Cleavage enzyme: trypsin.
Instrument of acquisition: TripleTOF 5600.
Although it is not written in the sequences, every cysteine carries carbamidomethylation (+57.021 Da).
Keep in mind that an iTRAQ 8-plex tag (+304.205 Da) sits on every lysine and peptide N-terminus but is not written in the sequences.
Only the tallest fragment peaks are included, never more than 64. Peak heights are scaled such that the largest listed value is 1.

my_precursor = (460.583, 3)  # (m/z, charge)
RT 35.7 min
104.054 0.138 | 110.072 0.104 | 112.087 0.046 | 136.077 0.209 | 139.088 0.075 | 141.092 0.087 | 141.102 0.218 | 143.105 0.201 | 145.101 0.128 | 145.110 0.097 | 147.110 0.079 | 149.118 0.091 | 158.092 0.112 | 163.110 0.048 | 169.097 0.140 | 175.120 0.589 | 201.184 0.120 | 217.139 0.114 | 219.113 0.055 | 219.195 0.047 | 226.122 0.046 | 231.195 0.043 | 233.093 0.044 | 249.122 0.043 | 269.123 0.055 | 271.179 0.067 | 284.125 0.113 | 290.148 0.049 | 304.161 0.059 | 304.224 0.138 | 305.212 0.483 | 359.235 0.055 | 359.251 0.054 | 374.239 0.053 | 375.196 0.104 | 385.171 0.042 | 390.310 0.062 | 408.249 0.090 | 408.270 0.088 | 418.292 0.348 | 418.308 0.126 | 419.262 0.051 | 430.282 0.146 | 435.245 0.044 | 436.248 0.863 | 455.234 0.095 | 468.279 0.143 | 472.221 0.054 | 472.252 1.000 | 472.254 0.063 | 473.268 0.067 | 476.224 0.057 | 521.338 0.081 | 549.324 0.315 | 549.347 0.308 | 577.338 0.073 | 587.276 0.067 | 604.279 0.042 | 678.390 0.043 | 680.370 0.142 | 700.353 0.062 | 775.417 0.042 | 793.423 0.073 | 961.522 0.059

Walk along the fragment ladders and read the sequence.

The 3+ precursor ion, m/z 460.583, has neutral mass 1378.727 Da.

Here is the y series, read from the C-terminus and starting from water plus a proton (19.018):
y1 175.120: +156.102 = R
y2 304.161: +129.041 = E
y3 375.196: +71.035 = A
y4 472.252: +97.056 = P
y5 587.276: +115.024 = D
y6 700.353: +113.077 = L/I
Remaining mass between the last y ion and MH+: 679.38 = residues left unassigned

b ladder (N-terminus first), start = proton (1.007):
b1 436.248: +435.241 = M with the terminal +304.21
b2 549.347: +113.099 = L/I
b3 680.370: +131.023 = M

Calculated mass 1378.726 Da; matched peptide MLMLDPAER. The masses do not tell L from I, so that choice is not read from the ladders.

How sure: very high, 99%
Labelled peaks: 175.120: y1, 304.161: y2, 375.196: y3, 472.252: y4, 587.276: y5, 700.353: y6, 436.248: b1, 549.347: b2, 680.370: b3, 158.092: y1-NH3, 455.234: y4-NH3, 521.338: a2, 141.102: int. PA-CO, 169.097: int. PA, 284.125: int. DPA, 104.054: M immonium, 112.087: R-NH3 immonium, 305.212: whole tag